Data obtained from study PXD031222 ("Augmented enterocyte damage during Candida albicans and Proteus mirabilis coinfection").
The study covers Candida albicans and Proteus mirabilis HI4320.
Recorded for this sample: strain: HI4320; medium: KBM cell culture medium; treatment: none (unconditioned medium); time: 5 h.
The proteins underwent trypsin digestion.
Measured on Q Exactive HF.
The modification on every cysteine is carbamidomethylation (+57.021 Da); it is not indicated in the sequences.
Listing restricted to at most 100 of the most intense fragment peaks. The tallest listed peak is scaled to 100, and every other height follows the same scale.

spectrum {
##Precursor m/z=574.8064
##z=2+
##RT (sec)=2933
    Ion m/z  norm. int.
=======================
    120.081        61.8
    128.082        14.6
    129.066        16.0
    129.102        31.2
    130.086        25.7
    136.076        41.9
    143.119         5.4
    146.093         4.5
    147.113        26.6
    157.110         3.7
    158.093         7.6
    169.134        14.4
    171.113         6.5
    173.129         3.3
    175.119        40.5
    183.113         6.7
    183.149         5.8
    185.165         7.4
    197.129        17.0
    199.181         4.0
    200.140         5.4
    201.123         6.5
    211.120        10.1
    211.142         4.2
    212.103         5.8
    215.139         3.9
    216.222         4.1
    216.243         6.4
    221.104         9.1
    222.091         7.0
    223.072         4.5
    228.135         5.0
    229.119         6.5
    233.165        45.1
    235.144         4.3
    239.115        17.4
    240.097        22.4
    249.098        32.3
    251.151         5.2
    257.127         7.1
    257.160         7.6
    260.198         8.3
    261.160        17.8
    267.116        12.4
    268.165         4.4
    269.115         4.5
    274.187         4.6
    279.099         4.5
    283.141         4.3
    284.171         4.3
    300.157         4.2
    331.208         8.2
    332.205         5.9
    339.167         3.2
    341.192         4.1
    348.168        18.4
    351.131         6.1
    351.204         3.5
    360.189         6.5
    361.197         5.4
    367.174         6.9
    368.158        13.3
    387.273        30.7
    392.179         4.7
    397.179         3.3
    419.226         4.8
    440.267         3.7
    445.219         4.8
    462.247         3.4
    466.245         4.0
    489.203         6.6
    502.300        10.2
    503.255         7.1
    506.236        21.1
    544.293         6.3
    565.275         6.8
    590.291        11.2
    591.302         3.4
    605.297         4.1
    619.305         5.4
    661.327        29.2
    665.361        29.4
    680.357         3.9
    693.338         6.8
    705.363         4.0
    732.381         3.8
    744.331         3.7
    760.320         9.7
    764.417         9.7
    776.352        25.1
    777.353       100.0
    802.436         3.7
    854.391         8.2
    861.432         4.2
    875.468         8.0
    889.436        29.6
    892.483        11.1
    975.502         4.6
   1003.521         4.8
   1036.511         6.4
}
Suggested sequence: QQQVYDLVR (confident)
Modified residues: none
Monoisotopic mass: 1147.5986 Da
Precursor error: -0.3 ppm
Species: Proteus mirabilis
Marked peaks: y1+ at 175.119, y2+ at 274.187, y3+ at 387.273, y4+ at 502.300, y5+ at 665.361, y6+ at 764.417, y7+ at 892.483, b2+ at 257.127, y1-H2O+ at 157.110, y1-NH3+ at 158.093, y2-NH3+ at 257.160, y7-NH3+ at 875.468, y8-NH3+ at 1003.521, b2-H2O+ at 239.115, b2-NH3+ at 240.097, b3-H2O+ at 367.174, b3-NH3+ at 368.158, b4-H2O+ at 466.245, b6-H2O+ at 744.331, internal YDL at 392.179, imm(Y) at 136.076
Likely co-fragmented peptide: IFLDASAQER, charge 2, m/z 575.30; its peaks: b2+ at 261.160, y4+ at 503.255, y5+ at 590.291, y6+ at 661.327, y7+ at 776.352, y8+ at 889.436, y9+ at 1036.511